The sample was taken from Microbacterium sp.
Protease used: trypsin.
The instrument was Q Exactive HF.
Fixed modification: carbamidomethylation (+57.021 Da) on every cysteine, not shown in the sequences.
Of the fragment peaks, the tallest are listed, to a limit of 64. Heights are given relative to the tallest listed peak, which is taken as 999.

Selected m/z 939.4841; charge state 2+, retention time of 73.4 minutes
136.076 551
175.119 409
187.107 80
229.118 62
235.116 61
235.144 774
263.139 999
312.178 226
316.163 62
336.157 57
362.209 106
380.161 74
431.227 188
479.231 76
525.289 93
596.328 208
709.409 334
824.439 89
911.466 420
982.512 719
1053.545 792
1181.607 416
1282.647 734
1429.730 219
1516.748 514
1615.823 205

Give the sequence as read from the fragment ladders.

A precursor at m/z 939.4841 with charge 2+ means a neutral mass of 1876.954 Da.

The y ions, taken from the C-terminus, build up from water plus a proton (19.018):
y1 175.119: +156.101 = R
y2 312.178: +137.059 = H
y4 525.289: +213.111 = a mass that would fit G + R, or N + V
y5 596.328: +71.039 = A
y6 709.409: +113.081 = L/I
y7 824.439: +115.030 = D
y8 911.466: +87.027 = S
y9 982.512: +71.046 = A
y10 1053.545: +71.033 = A
y11 1181.607: +128.062 = Q
y13 1429.730: +248.123 = a mass that would fit F + T
y14 1516.748: +87.018 = S
y15 1615.823: +99.075 = V
Mass difference, last y ion to MH+: 262.14 = a mass that would fit V + Y

b ladder (N-terminus first), start = proton (1.007):
b2 263.139: +262.132 = a mass that would fit V + Y
b3 362.209: +99.070 = V
b(n) 1282.647: +920.438 = an unresolved gap

Sequence with mass gaps: [262.132 Da]VS[248.123 Da]QAASDLA[213.111 Da]HR. L = Leu or Ile.

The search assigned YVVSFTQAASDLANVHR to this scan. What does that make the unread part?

YV accounts for the 262.132 gap (calc. 262.132).
FT accounts for the 248.123 gap (calc. 248.116).
NV accounts for the 213.111 gap (calc. 213.111).
The whole peptide comes to 1876.943 Da, against 1876.954 measured.

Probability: 99%
Fragment ions:
ion	m/z
immonium Y	136.076
y1	175.119
int(VS)	187.107
int(DL)	229.118
a2	235.144
b2	263.139
y2	312.178
int(SFT)	336.157
b3	362.209
b4-H2O	431.227
y4	525.289
y5	596.328
y6	709.409
y7	824.439
y8	911.466
y9	982.512
y10	1053.545
y11	1181.607
b12	1282.647
y13	1429.730
y14	1516.748
y15	1615.823